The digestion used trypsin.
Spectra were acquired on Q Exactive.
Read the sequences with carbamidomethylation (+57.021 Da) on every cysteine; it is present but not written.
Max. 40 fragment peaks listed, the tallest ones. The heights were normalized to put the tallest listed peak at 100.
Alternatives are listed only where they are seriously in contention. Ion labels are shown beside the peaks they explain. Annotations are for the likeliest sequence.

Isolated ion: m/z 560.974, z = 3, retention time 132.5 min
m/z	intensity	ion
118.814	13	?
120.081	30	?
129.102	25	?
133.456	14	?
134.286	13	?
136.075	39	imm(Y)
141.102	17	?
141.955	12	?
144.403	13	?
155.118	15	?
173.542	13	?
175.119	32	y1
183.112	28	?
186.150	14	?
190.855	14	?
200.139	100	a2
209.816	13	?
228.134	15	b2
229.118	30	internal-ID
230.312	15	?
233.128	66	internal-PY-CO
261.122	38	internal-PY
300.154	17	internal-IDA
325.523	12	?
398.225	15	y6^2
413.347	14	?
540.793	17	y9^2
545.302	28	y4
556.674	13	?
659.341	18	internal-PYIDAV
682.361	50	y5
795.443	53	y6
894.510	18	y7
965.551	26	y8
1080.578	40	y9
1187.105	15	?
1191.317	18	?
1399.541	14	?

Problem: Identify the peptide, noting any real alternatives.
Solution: NLPYIDAVIHEIQR
Chance of being right: 0.99